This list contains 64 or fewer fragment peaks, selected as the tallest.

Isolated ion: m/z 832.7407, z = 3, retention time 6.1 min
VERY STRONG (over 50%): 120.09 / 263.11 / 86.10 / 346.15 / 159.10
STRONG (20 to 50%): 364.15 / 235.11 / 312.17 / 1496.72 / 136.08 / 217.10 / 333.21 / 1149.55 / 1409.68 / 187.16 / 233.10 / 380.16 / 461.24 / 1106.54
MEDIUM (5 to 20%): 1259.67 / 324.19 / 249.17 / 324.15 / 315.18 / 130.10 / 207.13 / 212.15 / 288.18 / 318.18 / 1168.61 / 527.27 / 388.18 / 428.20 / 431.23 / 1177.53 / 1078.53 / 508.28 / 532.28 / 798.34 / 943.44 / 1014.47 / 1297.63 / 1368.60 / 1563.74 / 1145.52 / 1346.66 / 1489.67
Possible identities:
  FDTLYSFIYSPRPFTEAGAWK: very likely, 90%
Modifications: none; Chemical formula: C121H166N26O32; Precursor error: -6.4 ppm; Share of listed intensity explained: 26%; Bond coverage: 6 of 20; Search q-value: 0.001; Protein's organism: Helicobacter pylori
What each peak is: 461.24 [y4+], 532.28 [y5+], 1259.67 [y11+], 1346.66 [y12+], 263.11 [b2+], 364.15 [b3+], 315.18 [y2-H2O+], 346.15 [b3-H2O+], 235.11 [a2+]

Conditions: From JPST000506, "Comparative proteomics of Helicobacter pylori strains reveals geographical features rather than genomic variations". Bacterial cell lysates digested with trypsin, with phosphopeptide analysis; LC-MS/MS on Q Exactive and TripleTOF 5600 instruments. Protease used: trypsin.